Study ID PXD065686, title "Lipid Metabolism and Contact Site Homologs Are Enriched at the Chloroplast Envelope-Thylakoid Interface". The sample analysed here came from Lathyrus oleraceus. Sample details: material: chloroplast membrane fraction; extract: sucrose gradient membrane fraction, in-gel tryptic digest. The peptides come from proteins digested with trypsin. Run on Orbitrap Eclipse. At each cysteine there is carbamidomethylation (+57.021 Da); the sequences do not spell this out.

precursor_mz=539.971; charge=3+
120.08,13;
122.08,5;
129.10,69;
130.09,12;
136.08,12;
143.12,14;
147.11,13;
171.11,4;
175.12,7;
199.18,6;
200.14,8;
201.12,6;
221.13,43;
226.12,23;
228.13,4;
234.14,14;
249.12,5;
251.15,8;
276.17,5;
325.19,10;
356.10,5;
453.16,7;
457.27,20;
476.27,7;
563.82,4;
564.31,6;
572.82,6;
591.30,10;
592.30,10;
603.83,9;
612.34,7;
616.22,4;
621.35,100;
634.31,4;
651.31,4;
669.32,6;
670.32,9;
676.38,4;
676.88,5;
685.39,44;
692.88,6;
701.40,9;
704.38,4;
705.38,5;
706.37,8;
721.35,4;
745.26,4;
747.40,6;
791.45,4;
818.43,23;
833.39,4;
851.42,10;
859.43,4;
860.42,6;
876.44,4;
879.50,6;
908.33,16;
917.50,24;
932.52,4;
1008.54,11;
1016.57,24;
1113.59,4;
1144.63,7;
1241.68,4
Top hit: TFKPQVVALRDESK
Assignment confidence: firm
Modified residues: none
Chemical formula: C72H120N20O22
Monoisotopic mass: 1616.8886 Da
Cleavages seen: 10 of 13
Protein match: 1-deoxy-D-xylulose-5-phosphate reductoisomerase (KIW84_046107, A0A9D4XM75)
Location: 122-135
Species: Pisum sativum
Neutral mass: 1616.891 Da
Order not fixed by the main ion series: T1-F2, R10-E12
Ions assigned:
120.08,13 <Imm-F>;
122.08,5 <?>;
129.10,69 <y1-H2O>;
130.09,12 <y1-NH3>;
136.08,12 <?>;
143.12,14 <VA-CO internal>;
147.11,13 <y1>;
171.11,4 <VA internal>;
175.12,7 <?>;
199.18,6 <?>;
200.14,8 <QV-CO internal>;
201.12,6 <?>;
221.13,43 <a2>;
226.12,23 <PQ internal>;
228.13,4 <QV internal>;
234.14,14 <y2>;
249.12,5 <b2>;
251.15,8 <?>;
276.17,5 <FK internal>;
325.19,10 <PQV internal>;
356.10,5 <?>;
453.16,7 <?>;
457.27,20 <y12³⁺>;
476.27,7 <?>;
563.82,4 <y10-H2O²⁺>;
564.31,6 <y10-NH3²⁺>;
572.82,6 <y10²⁺>;
591.30,10 <?>;
592.30,10 <?>;
603.83,9 <?>;
612.34,7 <y11-H2O²⁺>;
616.22,4 <?>;
621.35,100 <y11²⁺>;
634.31,4 <y5>;
651.31,4 <?>;
669.32,6 <?>;
670.32,9 <?>;
676.38,4 <y12-H2O²⁺>;
676.88,5 <y12-NH3²⁺>;
685.39,44 <y12²⁺>;
692.88,6 <b12²⁺>;
701.40,9 <b6>;
704.38,4 <?>;
705.38,5 <?>;
706.37,8 <?>;
721.35,4 <?>;
745.26,4 <?>;
747.40,6 <y6>;
791.45,4 <?>;
818.43,23 <y7>;
833.39,4 <?>;
851.42,10 <?>;
859.43,4 <?>;
860.42,6 <?>;
876.44,4 <?>;
879.50,6 <?>;
908.33,16 <?>;
917.50,24 <y8>;
932.52,4 <?>;
1008.54,11 <?>;
1016.57,24 <y9>;
1113.59,4 <?>;
1144.63,7 <y10>;
1241.68,4 <y11>
Probable second peptide in the scan: LHTTSEAGNLDSLEK (3+), giving 251.15 -> b2, 476.27 -> y4, 591.30 -> y5, 669.32 -> b6, 704.38 -> y6